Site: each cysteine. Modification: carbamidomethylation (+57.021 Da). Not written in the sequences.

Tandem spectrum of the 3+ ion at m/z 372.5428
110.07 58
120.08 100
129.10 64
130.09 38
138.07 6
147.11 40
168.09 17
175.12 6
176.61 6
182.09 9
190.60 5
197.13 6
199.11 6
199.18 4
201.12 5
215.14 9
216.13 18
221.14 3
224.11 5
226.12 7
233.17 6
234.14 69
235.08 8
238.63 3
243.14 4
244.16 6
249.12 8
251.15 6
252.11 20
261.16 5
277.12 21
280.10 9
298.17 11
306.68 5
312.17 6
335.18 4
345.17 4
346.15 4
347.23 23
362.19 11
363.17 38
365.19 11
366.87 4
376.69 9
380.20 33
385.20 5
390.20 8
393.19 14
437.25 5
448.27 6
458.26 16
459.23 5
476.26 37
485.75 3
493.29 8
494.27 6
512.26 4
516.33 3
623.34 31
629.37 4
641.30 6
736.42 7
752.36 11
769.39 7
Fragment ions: 110.07 is immonium H | 120.08 is immonium F | 129.10 is y1-H2O | 130.09 is y1-NH3 | 147.11 is y1 | 182.09 is b3-NH3^2+ | 190.60 is b3^2+ | 201.12 is IS internal | 216.13 is y2-H2O | 224.11 is NH-CO internal | 226.12 is b2-NH3 | 233.17 is LF-CO internal | 234.14 is y2 | 238.63 is b4-NH3^2+ | 243.14 is b2 | 249.12 is FE-CO internal | 251.15 is HL internal | 252.11 is NH internal | 261.16 is LF internal | 277.12 is FE internal | 312.17 is b5-NH3^2+ | 347.23 is y3 | 362.19 is b3-H2O | 363.17 is b3-NH3 | 365.19 is NHL internal | 366.87 is precursor-NH3^3+ | 376.69 is b6-NH3^2+ | 380.20 is b3 | 385.20 is b6^2+ | 390.20 is LFE internal | 437.25 is y7^2+ | 458.26 is y4-H2O | 476.26 is y4 | 485.75 is y8-NH3^2+ | 493.29 is b4 | 494.27 is y8^2+ | 512.26 is NHLF internal | 623.34 is y5 | 736.42 is y6 | 752.36 is b6-NH3 | 769.39 is b6
Candidate sequences:
1. KNHLFEISK | 0.99
Modifications: none
Backbone bonds with an ion: 8 of 8
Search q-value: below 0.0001
Stretches of unproven order: none

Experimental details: Peptides were generated by digestion with trypsin. MS instrument: Orbitrap Exploris 480 | fragmentation: HCD.